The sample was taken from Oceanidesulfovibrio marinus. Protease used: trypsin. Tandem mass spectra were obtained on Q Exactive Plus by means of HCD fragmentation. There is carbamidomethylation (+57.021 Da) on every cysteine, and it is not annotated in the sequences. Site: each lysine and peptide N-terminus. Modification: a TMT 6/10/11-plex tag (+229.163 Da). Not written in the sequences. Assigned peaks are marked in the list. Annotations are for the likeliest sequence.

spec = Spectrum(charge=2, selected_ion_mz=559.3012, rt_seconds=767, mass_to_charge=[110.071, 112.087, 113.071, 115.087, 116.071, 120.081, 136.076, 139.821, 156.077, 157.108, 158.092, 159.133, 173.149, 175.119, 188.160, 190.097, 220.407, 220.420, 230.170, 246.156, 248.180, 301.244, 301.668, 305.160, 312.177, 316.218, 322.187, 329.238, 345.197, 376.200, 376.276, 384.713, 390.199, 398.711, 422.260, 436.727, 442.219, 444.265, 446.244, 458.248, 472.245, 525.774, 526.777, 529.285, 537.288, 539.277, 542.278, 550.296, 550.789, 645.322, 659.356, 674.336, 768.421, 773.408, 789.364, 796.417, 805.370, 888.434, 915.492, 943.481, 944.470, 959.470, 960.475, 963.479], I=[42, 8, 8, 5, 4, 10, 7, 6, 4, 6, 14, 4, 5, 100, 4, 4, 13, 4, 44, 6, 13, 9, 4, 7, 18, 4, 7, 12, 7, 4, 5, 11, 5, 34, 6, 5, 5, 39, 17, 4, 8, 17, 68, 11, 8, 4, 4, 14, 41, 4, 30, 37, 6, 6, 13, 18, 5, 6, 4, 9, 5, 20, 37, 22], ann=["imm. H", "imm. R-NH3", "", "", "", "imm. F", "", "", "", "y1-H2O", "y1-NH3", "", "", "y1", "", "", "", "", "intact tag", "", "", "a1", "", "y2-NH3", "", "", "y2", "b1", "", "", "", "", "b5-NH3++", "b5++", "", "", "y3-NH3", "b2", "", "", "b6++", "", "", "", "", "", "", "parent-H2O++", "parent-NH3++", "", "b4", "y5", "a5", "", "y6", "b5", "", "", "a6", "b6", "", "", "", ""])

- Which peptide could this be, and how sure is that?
  * VDTNHFR	probable

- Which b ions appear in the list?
  b1, b2, b4, b5 and b6.